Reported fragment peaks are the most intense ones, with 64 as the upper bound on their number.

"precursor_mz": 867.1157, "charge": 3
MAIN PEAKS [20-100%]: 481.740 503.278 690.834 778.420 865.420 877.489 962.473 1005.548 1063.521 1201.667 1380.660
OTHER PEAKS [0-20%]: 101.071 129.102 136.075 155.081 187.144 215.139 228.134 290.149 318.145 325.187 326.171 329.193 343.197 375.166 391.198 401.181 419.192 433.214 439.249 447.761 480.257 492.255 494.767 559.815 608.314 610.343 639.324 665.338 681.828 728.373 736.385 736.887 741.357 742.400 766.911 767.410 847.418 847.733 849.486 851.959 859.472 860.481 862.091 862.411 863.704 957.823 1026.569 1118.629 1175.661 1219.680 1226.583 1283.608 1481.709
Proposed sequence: TLQHQGLVQITPGYTPPEFYPGR (99%)
Theoretical neutral mass: 2598.3231 Da
Error: +0.8 ppm
Explained intensity: 82%
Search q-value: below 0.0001
Order not shown by the fragments: T1-L2, P17-E18, P21-R23
Identified fragments:
- 962.473: y8
- 1380.660: y12
- 481.740: y8^2+
- 1005.548: b9
- 877.489: b8
- 690.834: y12^2+
- 1063.521: y9
- 778.420: b7
- 865.420: y7
- 503.278: b9^2+
- 1201.667: b11-H2O
- 1219.680: b11
- 1118.629: b10
- 419.192: int(TPGY)
- 318.145: int(PGY)
- 610.343: b11^2+
- 329.193: y3
- 155.081: int(PG)
- 608.314: b5
- 433.214: y7^2+
- 101.071: imm. Q
- 1283.608: y11
- 639.324: y5
- 136.075: imm. Y
- 187.144: a2
- 215.139: b2
- 439.249: b8^2+
- 492.255: y4
- 665.338: b6
- 681.828: y12-H2O^2+
- 1481.709: y13
- 847.418: y7-H2O
- 1226.583: y10
- 559.815: b10^2+
- 741.357: y13^2+
- 343.197: b3
- 860.481: b8-H2O isotope
- 494.767: b9-NH3^2+
- 325.187: b3-H2O
- 859.472: b8-H2O
- 480.257: b4
- 326.171: b3-NH3
- 228.134: int(VQ)

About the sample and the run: Organism(s): Akkermansia muciniphila ATCC BAA-835. Experimental condition: strain: MucT (ATCC BAA-835); material: cells; medium: basal medium; treatment: vehicle control; time: 21 h. enzyme=trypsin. Note that the data were acquired on Orbitrap Exploris 480 with HCD fragmentation.